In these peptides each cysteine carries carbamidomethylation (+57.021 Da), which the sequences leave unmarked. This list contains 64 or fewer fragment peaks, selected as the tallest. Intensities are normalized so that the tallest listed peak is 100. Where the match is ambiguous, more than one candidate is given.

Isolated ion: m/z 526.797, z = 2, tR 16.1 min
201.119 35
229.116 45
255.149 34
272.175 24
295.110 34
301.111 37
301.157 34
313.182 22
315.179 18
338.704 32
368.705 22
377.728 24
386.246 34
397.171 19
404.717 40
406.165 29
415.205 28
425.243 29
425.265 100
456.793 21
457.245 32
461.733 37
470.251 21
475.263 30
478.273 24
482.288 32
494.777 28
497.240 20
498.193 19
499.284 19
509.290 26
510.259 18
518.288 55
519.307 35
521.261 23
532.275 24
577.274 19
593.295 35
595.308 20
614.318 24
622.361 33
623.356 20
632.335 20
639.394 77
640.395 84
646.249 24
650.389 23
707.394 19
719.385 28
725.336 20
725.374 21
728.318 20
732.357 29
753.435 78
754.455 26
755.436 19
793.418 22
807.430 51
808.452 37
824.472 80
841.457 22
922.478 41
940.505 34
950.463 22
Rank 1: LDANLTIHR
ID confidence: 99%
Mods: none; Calculated monoisotopic mass: 1051.5774 Da; Intensity explained: 35%; Backbone bonds with an ion: 5 of 8; Precursor neutral mass: 1051.579 Da
Peak assignments: y3 425.27 | y5 639.39 | y6 753.44 | y7 824.47 | y8^2 470.25 | b2 229.12 | y4-NH3 509.29 | y4-NH3^2 255.15 | y5-NH3 622.36 | y6-NH3^2 368.71 | y8-NH3 922.48 | y8-NH3^2 461.73 | b4-NH3 397.17 | b5-NH3 510.26 | a2 201.12 | precursor-NH3^2 518.29

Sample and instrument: In terms of species, the sample is from Ovis aries. Enzyme: trypsin. Spectra from timsTOF Pro.